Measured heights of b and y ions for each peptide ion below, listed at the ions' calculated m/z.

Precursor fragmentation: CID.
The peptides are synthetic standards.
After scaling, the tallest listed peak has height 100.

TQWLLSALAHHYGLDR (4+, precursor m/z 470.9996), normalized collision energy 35
145.577  1 [y2(2+)] / 175.119  1 [y1] / 202.119  1 [y3(2+)] / 230.114  9 [b2] / 254.129  1 [y6(3+)] / 290.146  1 [y2] / 312.161  2 [y5(2+)] / 323.495  1 [y8(3+)] / 361.189  4 [y9(3+)] / 380.690  2 [y6(2+)] /
384.868  6 [y10(3+)] / 403.230  1 [y3] / 413.879  16 [y11(3+)] / 416.193  3 [b3] / 420.228  1 [b11(3+)] / 449.220  10 [y7(2+)] / 451.574  16 [y12(3+)] / 460.251  2 [y4] / 474.582  1 [b12(3+)] / 484.738  12 [y8(2+)] /
489.269  4 [y13(3+)] / 493.589  1 [b13(3+)] / 529.277  8 [b4] / 531.284  1 [b14(3+)] / 541.281  14 [y9(2+)] / 551.295  100 [y14(3+)] / 561.309  3 [b10(2+)] / 569.626  1 [b15(3+)] / 576.799  11 [y10(2+)] / 593.981  3 [y15(3+)] /
620.315  34 [y11(2+)] / 623.315  1 [y5] / 629.838  1 [b11(2+)] / 642.361  3 [b5] / 676.857  18 [y12(2+)] / 711.370  1 [b12(2+)] / 729.393  1 [b6] / 733.399  2 [y13(2+)] / 739.881  1 [b13(2+)] / 760.374  1 [y6] /
796.423  1 [b14(2+)] / 800.430  2 [b7] / 826.439  1 [y14(2+)] / 890.468  1 [y15(2+)] / 897.433  1 [y7] / 913.514  1 [b8] / 968.470  1 [y8] / 984.551  1 [b9] / 1121.610  1 [b10]

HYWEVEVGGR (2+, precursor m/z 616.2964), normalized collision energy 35
175.119  1 [y1] / 232.140  1 [y2] / 289.162  3 [y3] / 301.130  36 [b2] / 358.164  1 [b5(2+)] / 373.196  1 [y7(2+)] / 388.230  12 [y4] / 422.685  1 [b6(2+)] / 466.235  1 [y8(2+)] / 472.219  1 [b7(2+)] /
487.209  6 [b3] / 500.730  1 [b8(2+)] / 517.273  8 [y5] / 529.241  1 [b9(2+)] / 547.767  2 [y9(2+)] / 715.320  4 [b5] / 745.384  23 [y7] / 844.362  6 [b6] / 931.463  100 [y8] / 943.431  3 [b7] /
1000.452  1 [b8] / 1057.474  1 [b9] / 1094.526  24 [y9]

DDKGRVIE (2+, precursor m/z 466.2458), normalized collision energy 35
148.060  33 [y1] / 231.061  1 [b2] / 261.145  9 [y2] / 287.171  1 [y5(2+)] / 336.177  1 [b6(2+)] / 351.219  25 [y6(2+)] / 359.156  7 [b3] / 392.719  32 [b7(2+)] / 408.732  26 [y7(2+)] / 416.178  1 [b4] /
516.314  2 [y4] / 572.279  2 [b5] / 573.336  2 [y5] / 671.347  15 [b6] / 701.430  9 [y6] / 784.431  100 [b7] / 816.457  5 [y7]

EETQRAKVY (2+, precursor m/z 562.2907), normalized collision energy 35
182.081  8 [y1] / 259.092  2 [b2] / 281.150  10 [y2] / 422.220  2 [b7(2+)] / 433.248  10 [y7(2+)] / 471.754  100 [b8(2+)] / 480.282  15 [y4] / 488.199  4 [b4] / 497.769  7 [y8(2+)] / 636.383  4 [y5] /
644.300  3 [b5] / 715.337  6 [b6] / 764.441  4 [y6] / 843.432  20 [b7] / 865.489  9 [y7] / 942.500  7 [b8]

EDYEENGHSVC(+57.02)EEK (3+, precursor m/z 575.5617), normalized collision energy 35
203.103  1 [y3(2+)] / 245.077  2 [b2] / 276.155  4 [y2] / 283.118  1 [y4(2+)] / 332.652  1 [y5(2+)] / 376.168  1 [y6(2+)] / 405.198  1 [y3] / 408.140  1 [b3] / 444.698  4 [y7(2+)] / 473.208  47 [y8(2+)] /
487.678  1 [b8(2+)] / 537.183  1 [b4] / 565.229  12 [y4] / 580.728  1 [b10(2+)] / 594.751  100 [y10(2+)] / 659.272  90 [y11(2+)] / 660.743  10 [b11(2+)] / 664.297  1 [y5] / 666.225  1 [b5] / 725.265  2 [b12(2+)] /
740.804  29 [y12(2+)] / 751.329  3 [y6] / 780.268  1 [b6] / 789.786  1 [b13(2+)] / 798.318  2 [y13(2+)] / 837.290  1 [b7] / 888.388  1 [y7] / 945.409  1 [y8] / 1059.452  1 [y9] / 1061.381  1 [b9] /
1160.449  1 [b10] / 1188.495  1 [y10] / 1317.538  1 [y11]

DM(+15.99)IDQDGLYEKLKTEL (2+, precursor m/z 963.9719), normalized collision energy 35
362.192  4 [y3] / 376.154  10 [b3] / 490.287  24 [y4] / 491.181  18 [b4] / 512.290  2 [y8(2+)] / 597.342  5 [y10(2+)] / 603.371  16 [y5] / 619.239  8 [b5] / 662.790  11 [b11(2+)] / 718.885  24 [y12(2+)] /
719.332  24 [b12(2+)] / 731.466  38 [y6] / 734.266  29 [b6] / 776.399  23 [y13(2+)] / 783.379  15 [b13(2+)] / 791.288  5 [b7] / 832.941  38 [y14(2+)] / 833.903  62 [b14(2+)] / 860.509  26 [y7] / 898.425  100 [b15(2+)] /
904.372  20 [b8] / 906.458  95 [y15(2+)] / 1023.572  41 [y8] / 1067.435  17 [b9] / 1136.656  8 [y9] / 1193.678  83 [y10] / 1196.478  19 [b10] / 1308.705  18 [y11] / 1324.573  8 [b11] / 1436.763  19 [y12] /
1437.657  58 [b12] / 1551.790  14 [y13] / 1565.752  17 [b13] / 1664.874  3 [y14] / 1666.799  1 [b14] / 1811.910  1 [y15]

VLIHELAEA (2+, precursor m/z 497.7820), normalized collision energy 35
213.160  4 [b2] / 219.098  5 [y2] / 290.135  4 [y3] / 296.676  1 [b5(2+)] / 326.244  1 [b3] / 335.164  1 [y6(2+)] / 353.218  1 [b6(2+)] / 388.737  4 [b7(2+)] / 391.706  1 [y7(2+)] / 448.248  1 [y8(2+)] /
453.258  100 [b8(2+)] / 463.303  2 [b4] / 532.261  1 [y5] / 592.345  1 [b5] / 669.320  1 [y6] / 705.429  13 [b6] / 776.466  29 [b7] / 782.404  9 [y7] / 895.488  1 [y8] / 905.509  13 [b8]

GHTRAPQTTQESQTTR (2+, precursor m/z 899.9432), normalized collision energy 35
276.167  4 [y2] / 296.135  11 [b3] / 452.236  32 [b4] / 505.273  7 [y4] / 523.274  13 [b5] / 590.284  3 [y10(2+)] / 592.305  74 [y5] / 721.348  7 [y6] / 748.385  10 [b7] / 752.379  9 [y13(2+)] /
802.903  29 [y14(2+)] / 849.406  11 [y7] / 849.433  11 [b8] / 871.432  13 [y15(2+)] / 950.454  23 [y8] / 950.480  23 [b9] / 1051.501  12 [y9] / 1078.539  3 [b10] / 1179.560  13 [y10] / 1207.581  51 [b11] /
1276.613  100 [y11] / 1294.613  2 [b12] / 1347.650  38 [y12] / 1422.672  7 [b13] / 1624.767  4 [b15]

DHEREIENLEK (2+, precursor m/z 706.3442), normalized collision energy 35
253.093  2 [b2] / 276.155  2 [y2] / 316.666  1 [y5(2+)] / 334.143  1 [b5(2+)] / 373.208  1 [y6(2+)] / 382.136  1 [b3] / 389.239  2 [y3] / 390.685  1 [b6(2+)] / 455.207  1 [b7(2+)] / 503.282  10 [y4] /
512.228  13 [b8(2+)] / 515.780  1 [y8(2+)] / 538.237  1 [b4] / 568.770  8 [b9(2+)] / 580.301  1 [y9(2+)] / 632.325  3 [y5] / 633.291  8 [b10(2+)] / 648.831  100 [y10(2+)] / 667.279  4 [b5] / 745.409  1 [y6] /
780.363  4 [b6] / 874.452  2 [y7] / 909.406  11 [b7] / 1023.449  5 [b8] / 1030.553  3 [y8] / 1136.533  9 [b9] / 1159.595  1 [y9] / 1265.576  12 [b10]

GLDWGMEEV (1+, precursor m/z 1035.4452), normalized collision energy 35
376.171  1 [y3] / 472.219  1 [b4] / 507.212  2 [y4] / 529.241  3 [b5] / 564.233  4 [y5] / 660.281  20 [b6] / 750.313  20 [y6] / 789.324  42 [b7] / 865.340  11 [y7] / 918.366  100 [b8] /
978.424  1 [y8]

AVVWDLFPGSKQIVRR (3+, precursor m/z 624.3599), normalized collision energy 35
175.119  1 [y1] / 270.181  5 [b3] / 272.190  1 [y4(2+)] / 331.220  1 [y2] / 336.219  1 [y5(2+)] / 400.267  1 [y6(2+)] / 430.288  1 [y3] / 443.783  1 [y7(2+)] / 456.261  3 [b4] / 472.293  1 [y8(2+)] /
520.820  6 [y9(2+)] / 543.373  1 [y4] / 571.287  4 [b5] / 594.354  13 [y10(2+)] / 600.824  5 [b11(2+)] / 650.896  16 [y11(2+)] / 671.431  1 [y5] / 684.372  1 [b6] / 708.410  43 [y12(2+)] / 721.396  1 [b13(2+)] /
799.526  1 [y6] / 801.449  100 [y13(2+)] / 831.440  1 [b7] / 848.980  1 [b15(2+)] / 850.983  59 [y14(2+)] / 886.558  1 [y7] / 900.518  1 [y15(2+)] / 943.580  1 [y8] / 1200.641  1 [b11] / 1415.812  1 [y12]

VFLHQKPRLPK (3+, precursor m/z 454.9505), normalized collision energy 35
147.113  1 [y1] / 179.128  1 [y3(2+)] / 244.166  1 [y2] / 247.144  13 [b2] / 249.147  1 [b4(2+)] / 257.179  1 [y4(2+)] / 305.705  2 [y5(2+)] / 313.176  1 [b5(2+)] / 357.250  1 [y3] / 360.228  2 [b3] /
369.753  1 [y6(2+)] / 377.224  1 [b6(2+)] / 425.750  5 [b7(2+)] / 433.782  5 [y7(2+)] / 497.287  2 [b4] / 502.312  21 [y8(2+)] / 513.351  1 [y4] / 558.854  100 [y9(2+)] / 560.343  5 [b9(2+)] / 608.869  5 [b10(2+)] /
610.404  6 [y5] / 625.346  1 [b5] / 632.388  39 [y10(2+)] / 738.498  2 [y6] / 753.441  1 [b6] / 850.493  1 [b7] / 866.557  2 [y7] / 1003.616  1 [y8] / 1006.594  1 [b8]

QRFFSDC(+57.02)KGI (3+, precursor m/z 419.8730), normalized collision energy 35
132.102  26 [y1] / 143.087  2 [b2(2+)] / 159.113  1 [y3(2+)] / 189.123  9 [y2] / 216.621  1 [b3(2+)] / 239.128  3 [y4(2+)] / 285.167  4 [b2] / 290.156  7 [b4(2+)] / 296.642  10 [y5(2+)] / 317.218  5 [y3] /
333.672  12 [b5(2+)] / 340.158  27 [y6(2+)] / 391.185  12 [b6(2+)] / 413.692  100 [y7(2+)] / 432.235  7 [b3] / 471.200  1 [b7(2+)] / 477.249  27 [y4] / 487.226  8 [y8(2+)] / 535.248  3 [b8(2+)] / 563.759  23 [b9(2+)] /
565.277  5 [y9(2+)] / 579.304  16 [b4] / 592.276  27 [y5] / 666.336  4 [b5] / 679.308  18 [y6] / 781.363  1 [b6] / 826.376  1 [y7] / 941.393  1 [b7] / 973.445  1 [y8]